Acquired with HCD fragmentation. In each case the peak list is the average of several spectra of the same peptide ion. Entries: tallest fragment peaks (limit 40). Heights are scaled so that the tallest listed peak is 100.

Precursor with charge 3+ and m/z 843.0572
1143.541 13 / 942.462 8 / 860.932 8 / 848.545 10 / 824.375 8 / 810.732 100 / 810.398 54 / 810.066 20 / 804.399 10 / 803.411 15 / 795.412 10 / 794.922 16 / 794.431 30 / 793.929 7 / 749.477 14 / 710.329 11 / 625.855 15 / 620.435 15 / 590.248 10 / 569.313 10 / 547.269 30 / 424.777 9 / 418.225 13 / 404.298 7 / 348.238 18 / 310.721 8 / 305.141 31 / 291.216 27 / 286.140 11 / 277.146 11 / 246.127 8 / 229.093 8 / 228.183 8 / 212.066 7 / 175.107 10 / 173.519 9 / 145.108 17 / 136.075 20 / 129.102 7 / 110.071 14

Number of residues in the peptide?
17 residues in total.

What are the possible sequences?
[iTRAQ4plex]-C[Carbamidomethyl]IEYNGS[Phospho]NDLC[Carbamidomethyl]EVEK[iTRAQ4plex]GK[iTRAQ4plex] (prob. 0.99)

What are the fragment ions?
p-98^3 M+1 810.732
p-98^3 810.398
b1 305.141
b3 547.269
y1 291.216
imm. Y 136.075
y2 348.238
cleaved tag 145.108
y12-98^2 803.411
y8^2 625.855
y3 620.435
y4 749.477
b2 418.225
a1 277.146
b4 710.329
y7^2 569.313
y5 848.545
y5^2 424.777
b5 824.375
y3^2 310.721

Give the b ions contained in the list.
b1, b2, b3, b4 and b5.

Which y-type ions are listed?
y1, y2, y3, y4, y5, y7 and y8.

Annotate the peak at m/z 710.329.
For m/z 710.329, the assignment is b4: the first 4 residues (CIEY), charge 1+.